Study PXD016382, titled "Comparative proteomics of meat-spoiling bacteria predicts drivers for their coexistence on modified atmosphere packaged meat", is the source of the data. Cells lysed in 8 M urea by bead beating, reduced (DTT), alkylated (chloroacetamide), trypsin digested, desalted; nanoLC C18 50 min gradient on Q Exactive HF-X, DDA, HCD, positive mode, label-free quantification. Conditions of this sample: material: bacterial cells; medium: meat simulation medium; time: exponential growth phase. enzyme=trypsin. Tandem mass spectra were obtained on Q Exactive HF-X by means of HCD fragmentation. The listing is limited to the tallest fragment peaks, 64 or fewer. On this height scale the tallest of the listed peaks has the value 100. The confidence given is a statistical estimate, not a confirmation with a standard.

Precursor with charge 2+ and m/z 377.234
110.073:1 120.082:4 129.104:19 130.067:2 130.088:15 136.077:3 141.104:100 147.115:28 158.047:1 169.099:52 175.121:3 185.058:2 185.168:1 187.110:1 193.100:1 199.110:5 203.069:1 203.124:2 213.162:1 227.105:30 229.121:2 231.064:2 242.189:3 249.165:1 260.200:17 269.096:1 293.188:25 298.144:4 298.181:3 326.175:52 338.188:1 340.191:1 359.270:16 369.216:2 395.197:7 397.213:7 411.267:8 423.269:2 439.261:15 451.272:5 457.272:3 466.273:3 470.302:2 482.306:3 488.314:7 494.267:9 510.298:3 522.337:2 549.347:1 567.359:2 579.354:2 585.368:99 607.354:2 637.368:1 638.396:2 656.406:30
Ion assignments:
mz,ion
129.104,y1-H2O
130.088,y1-NH3
141.104,a2
147.115,y1
169.099,b2
185.168,internal VL-CO
199.110,internal PE-CO
213.162,internal VL
227.105,internal PE
229.121,internal EV
242.189,y2-H2O
260.200,y2
293.188,y5++
298.144,internal APE
326.175,internal PEV
359.270,y3
395.197,b4
397.213,internal APEV
439.261,internal PEVL
466.273,a5
470.302,y4-H2O
488.314,y4
494.267,b5
567.359,y5-H2O
579.354,a6
585.368,y5
607.354,b6
638.396,y6-H2O
656.406,y6
Best candidate: PAPEVLK [99%]
PTMs: none
Elemental formula: C35H60N8O10
Monoisotopic mass: 752.4432 Da
Matched intensity: 90%
Bonds covered: 6 of 6
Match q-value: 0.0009
Peptide ends: one end was not made by the enzyme
Residues the ladder does not order: none